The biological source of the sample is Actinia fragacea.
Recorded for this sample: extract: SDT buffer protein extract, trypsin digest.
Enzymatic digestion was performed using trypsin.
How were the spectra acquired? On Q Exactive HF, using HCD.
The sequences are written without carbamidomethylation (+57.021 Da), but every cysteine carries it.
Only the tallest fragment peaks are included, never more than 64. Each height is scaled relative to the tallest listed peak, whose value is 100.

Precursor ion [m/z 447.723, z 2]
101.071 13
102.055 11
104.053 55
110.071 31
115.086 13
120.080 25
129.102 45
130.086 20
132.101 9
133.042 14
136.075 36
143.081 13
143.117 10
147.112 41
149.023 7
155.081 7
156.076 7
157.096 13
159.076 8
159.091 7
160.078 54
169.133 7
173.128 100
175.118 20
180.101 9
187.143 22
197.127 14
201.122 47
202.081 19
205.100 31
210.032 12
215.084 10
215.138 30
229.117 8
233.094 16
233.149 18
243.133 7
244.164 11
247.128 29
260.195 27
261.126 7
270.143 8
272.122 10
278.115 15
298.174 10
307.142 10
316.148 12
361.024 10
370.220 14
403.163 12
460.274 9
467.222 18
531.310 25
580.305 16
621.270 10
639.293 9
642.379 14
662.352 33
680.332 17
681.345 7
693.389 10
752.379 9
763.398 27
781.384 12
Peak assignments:
- y1+, 147.11
- y2+, 260.20
- y4+, 460.27
- y5+, 531.31
- y6+, 662.35
- y7+, 763.40
- b2+, 233.09
- y1-H2O+, 129.10
- y1-NH3+, 130.09
- b2-H2O+, 215.08
- a2+, 205.10
- int. AAE, 272.12
- int. MAAE, 403.16
- Imm-E, 102.06
- Imm-M, 104.05
Putative peptide: MTMAAEIK
Probability: 99%
Modified residues: none; Molecular formula: C37H67N9O12S2; Calculated monoisotopic mass: 893.4351 Da; Bond coverage: 6 of 7; From protein: Ras-related protein Rab-1A (LOC116302738, A0A6P8ILU8); Location: 166-173; Neutral mass: 893.431 Da; Cleavage: one end was not made by the enzyme